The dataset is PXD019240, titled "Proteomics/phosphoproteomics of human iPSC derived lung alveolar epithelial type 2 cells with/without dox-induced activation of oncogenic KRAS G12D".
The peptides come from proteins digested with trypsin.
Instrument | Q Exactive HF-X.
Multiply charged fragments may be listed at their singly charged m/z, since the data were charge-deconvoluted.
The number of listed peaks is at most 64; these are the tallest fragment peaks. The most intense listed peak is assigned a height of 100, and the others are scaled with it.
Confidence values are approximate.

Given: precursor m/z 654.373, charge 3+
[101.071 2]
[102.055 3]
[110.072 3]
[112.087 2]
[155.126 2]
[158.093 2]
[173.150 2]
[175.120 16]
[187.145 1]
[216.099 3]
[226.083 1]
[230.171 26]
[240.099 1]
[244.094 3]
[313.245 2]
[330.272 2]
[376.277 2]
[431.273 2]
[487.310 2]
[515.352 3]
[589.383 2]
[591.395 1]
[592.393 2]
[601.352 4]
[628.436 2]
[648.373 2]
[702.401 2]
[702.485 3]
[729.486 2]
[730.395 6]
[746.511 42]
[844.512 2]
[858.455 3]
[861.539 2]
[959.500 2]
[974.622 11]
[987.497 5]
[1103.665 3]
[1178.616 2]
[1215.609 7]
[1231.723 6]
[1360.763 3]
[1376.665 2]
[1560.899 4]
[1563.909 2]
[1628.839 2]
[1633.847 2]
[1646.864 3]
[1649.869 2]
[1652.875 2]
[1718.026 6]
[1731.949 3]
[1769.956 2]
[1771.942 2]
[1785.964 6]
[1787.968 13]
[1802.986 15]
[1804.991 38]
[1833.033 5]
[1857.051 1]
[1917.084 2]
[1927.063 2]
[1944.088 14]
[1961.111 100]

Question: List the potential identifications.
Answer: NEK[TMT6plex]EQELDTLK[TMT6plex]R - 99%

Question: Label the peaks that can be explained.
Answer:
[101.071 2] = immonium Q
[102.055 3] = immonium E
[110.072 3] = ?
[112.087 2] = immonium R-NH3
[155.126 2] = ?
[158.093 2] = y1-NH3
[173.150 2] = ?
[175.120 16] = y1
[187.145 1] = ?
[216.099 3] = a2
[226.083 1] = b2-H2O
[230.171 26] = tag ion
[240.099 1] = ?
[244.094 3] = b2
[313.245 2] = ?
[330.272 2] = ?
[376.277 2] = ?
[431.273 2] = y5 2+
[487.310 2] = ?
[515.352 3] = y2-NH3
[589.383 2] = ?
[591.395 1] = ?
[592.393 2] = ?
[601.352 4] = b3
[628.436 2] = y3-NH3
[648.373 2] = p-H2O 3+
[702.401 2] = a4
[702.485 3] = ?
[729.486 2] = y4-NH3
[730.395 6] = b4
[746.511 42] = y4
[844.512 2] = y5-NH3
[858.455 3] = b5
[861.539 2] = y5
[959.500 2] = a6
[974.622 11] = y6
[987.497 5] = b6
[1103.665 3] = y7
[1178.616 2] = ?
[1215.609 7] = b8
[1231.723 6] = y8
[1360.763 3] = y9
[1376.665 2] = ?
[1560.899 4] = ?
[1563.909 2] = ?
[1628.839 2] = ?
[1633.847 2] = ?
[1646.864 3] = ?
[1649.869 2] = ?
[1652.875 2] = ?
[1718.026 6] = y10
[1731.949 3] = ?
[1769.956 2] = ?
[1771.942 2] = ?
[1785.964 6] = ?
[1787.968 13] = ?
[1802.986 15] = ?
[1804.991 38] = ?
[1833.033 5] = ?
[1857.051 1] = ?
[1917.084 2] = ?
[1927.063 2] = ?
[1944.088 14] = ?
[1961.111 100] = p